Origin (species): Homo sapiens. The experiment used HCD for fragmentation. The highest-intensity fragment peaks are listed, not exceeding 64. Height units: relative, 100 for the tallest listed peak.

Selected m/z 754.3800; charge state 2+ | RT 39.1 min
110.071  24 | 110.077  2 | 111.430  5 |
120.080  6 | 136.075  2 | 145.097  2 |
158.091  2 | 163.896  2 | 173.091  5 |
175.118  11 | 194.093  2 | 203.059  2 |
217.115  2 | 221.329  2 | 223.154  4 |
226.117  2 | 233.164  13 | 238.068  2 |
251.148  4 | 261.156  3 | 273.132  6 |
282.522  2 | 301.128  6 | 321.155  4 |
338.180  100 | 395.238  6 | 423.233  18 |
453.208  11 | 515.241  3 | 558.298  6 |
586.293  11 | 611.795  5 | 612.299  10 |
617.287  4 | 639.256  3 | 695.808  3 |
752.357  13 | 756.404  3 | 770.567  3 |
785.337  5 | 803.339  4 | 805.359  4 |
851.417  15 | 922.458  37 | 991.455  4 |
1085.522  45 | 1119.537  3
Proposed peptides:
- TALHYAVLADDYR [99%]
Precursor mass error: -0.8 ppm
Matched intensity: 79%
Labelled peaks:
y2 338.180
y9 1085.522
y8 922.458
imm(H) 110.071
b4 423.233
y7 851.417
y6 752.357
b5 586.293
y1 175.118
y3 453.208
a4 395.238
HY internal 301.128
a5 558.298
HY-28 internal 273.132
y10^2 611.795
b2 173.091
y2-17 321.155
LH-28 internal 223.154
LH internal 251.148
b7 756.404
imm(Y) 136.075
a2 145.097
y1-17 158.091